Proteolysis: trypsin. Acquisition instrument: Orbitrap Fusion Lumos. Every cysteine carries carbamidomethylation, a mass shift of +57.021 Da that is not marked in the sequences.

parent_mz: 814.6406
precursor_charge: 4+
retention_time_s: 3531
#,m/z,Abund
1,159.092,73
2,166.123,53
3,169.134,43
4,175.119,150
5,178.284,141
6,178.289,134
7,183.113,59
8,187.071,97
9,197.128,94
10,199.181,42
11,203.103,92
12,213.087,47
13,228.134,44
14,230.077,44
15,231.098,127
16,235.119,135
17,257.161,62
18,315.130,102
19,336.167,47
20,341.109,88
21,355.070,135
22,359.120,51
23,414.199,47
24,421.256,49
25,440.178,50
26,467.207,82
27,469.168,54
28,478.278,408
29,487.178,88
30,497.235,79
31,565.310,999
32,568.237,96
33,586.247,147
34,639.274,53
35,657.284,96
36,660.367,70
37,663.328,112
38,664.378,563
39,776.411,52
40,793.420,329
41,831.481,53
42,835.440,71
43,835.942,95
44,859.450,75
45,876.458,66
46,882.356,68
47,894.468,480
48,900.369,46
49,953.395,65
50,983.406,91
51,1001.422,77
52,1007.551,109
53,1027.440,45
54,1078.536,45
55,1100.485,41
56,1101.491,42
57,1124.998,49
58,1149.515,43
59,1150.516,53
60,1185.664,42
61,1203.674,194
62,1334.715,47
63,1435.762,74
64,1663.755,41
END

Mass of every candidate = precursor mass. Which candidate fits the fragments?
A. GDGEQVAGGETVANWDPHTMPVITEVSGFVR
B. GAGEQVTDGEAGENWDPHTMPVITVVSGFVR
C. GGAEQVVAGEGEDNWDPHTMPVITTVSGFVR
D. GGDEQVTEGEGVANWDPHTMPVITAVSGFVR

Result: A, GDGEQVAGGETVANWDPHTMPVITEVSGFVR. b and y ions matched to peaks: 22 for A, 6 for B, 6 for C and 9 for D.

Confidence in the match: 99%
Peak labels: 175.119 (y1) | 421.256 (y3) | 478.278 (y4) | 565.310 (y5) | 664.378 (y6) | 793.420 (y7) | 894.468 (y8) | 1007.551 (y9) | 1203.674 (y11) | 1334.715 (y12) | 1435.762 (y13) | 835.440 (y15^2) | 1078.536 (y19^2) | 230.077 (b3) | 359.120 (b4) | 487.178 (b5) | 586.247 (b6) | 657.284 (b7) | 900.369 (b10) | 1001.422 (b11) | 1100.485 (b12) | 1124.998 (b22^2) | 257.161 (y2-NH3) | 876.458 (y8-H2O) | 1185.664 (y11-H2O) | 341.109 (b4-H2O) | 469.168 (b5-H2O) | 568.237 (b6-H2O) | 639.274 (b7-H2O) | 882.356 (b10-H2O) | 983.406 (b11-H2O) | 169.134 (internal PV-CO) | 187.071 (internal GE) | 197.128 (internal PV) | 203.103 (internal ET-CO) | 213.087 (internal DP) | 228.134 (internal QV) | 231.098 (internal ET) | 235.119 (internal PH) | 315.130 (internal GEQ) | 336.167 (internal PHT) | 414.199 (internal GEQV) | 467.207 (internal PHTM) | 663.328 (internal PHTMPV) | 159.092 (Imm-W) | 835.942 (y15^2 13C) | 1101.491 (b12 13C)